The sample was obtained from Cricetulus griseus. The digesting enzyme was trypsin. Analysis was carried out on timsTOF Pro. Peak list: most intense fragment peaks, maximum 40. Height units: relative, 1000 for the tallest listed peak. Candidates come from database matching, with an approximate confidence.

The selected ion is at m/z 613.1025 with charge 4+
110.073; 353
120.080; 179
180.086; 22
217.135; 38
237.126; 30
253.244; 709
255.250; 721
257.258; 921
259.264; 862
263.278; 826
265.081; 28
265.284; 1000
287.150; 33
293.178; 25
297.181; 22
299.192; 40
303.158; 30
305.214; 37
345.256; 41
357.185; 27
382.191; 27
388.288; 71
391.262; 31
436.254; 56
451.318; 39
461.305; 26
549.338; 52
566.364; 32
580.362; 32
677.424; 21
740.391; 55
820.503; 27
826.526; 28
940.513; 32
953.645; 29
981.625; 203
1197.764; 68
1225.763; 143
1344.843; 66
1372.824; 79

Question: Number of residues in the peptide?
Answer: It contains 12 residues.

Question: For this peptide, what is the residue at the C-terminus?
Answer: That is lysine (K).

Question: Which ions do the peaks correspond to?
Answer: 110.073 H immonium, 120.080 F immonium, 305.214 cleaved tag, 436.254 b1, 451.318 y1, 549.338 b2, 580.362 y2, 740.391 y3, 940.513 y5, 953.645 a3, 981.625 b3, 1197.764 a5, 1225.763 b5, 1372.824 b6

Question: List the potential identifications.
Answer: (tmtpro)-MIK(tmtpro)PFFHSLC(cam)EK(tmtpro) [0.99]

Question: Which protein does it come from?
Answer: Sushi, von Willebrand factor type A, EGF and pentraxin domain-containing protein 1 (I79_014532, G3HUC4), residues 2933 to 2944; number of other genes with the same peptide: 1.

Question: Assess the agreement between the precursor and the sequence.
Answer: m/z calculated: 613.1034. Resulting error: -1.4 ppm.

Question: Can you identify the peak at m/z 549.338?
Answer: m/z 549.338 is b2: the first 2 residues (MI), charge 1+.

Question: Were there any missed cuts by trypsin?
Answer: Missed sites: 0.